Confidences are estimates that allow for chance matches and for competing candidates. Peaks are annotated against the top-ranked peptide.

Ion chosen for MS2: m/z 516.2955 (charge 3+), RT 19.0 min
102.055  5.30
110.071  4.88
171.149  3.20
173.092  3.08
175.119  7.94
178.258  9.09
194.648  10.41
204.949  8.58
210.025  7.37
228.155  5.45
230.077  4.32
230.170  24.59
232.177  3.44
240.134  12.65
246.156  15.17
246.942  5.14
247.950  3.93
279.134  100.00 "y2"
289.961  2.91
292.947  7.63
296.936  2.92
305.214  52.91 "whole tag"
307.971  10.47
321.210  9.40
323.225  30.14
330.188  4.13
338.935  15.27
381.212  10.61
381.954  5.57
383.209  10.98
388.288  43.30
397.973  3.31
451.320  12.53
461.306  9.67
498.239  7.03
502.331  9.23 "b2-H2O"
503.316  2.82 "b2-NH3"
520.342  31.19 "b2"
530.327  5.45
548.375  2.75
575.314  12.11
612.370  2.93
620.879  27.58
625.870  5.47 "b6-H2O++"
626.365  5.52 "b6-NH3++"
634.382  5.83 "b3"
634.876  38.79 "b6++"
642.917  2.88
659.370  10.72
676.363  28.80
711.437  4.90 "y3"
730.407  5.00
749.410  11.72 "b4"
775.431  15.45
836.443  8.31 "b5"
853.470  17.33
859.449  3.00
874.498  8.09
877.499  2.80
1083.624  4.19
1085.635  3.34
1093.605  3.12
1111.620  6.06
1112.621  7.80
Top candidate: SK[TMTpro]NDSK[TMTpro]PY
Assignment confidence: very high, 98%
Mods: a TMTpro tag on K2 and a TMTpro tag on K6 | Elemental formula: C56[13C]14H113N13[15N]4O21 | Calculated monoisotopic mass: 1545.8648 Da | Share of listed intensity explained: 36% | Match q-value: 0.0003 | Precursor neutral mass: 1545.865 Da

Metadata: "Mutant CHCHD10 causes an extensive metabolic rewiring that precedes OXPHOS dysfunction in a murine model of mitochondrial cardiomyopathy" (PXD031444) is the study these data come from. Origin (species): Mus musculus. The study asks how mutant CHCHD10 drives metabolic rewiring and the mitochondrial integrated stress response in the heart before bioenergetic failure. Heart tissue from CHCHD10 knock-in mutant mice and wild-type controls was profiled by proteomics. Sample details: material: heart. Proteolytic enzyme: trypsin. The spectra come from Orbitrap Fusion Lumos, and fragmentation was by HCD.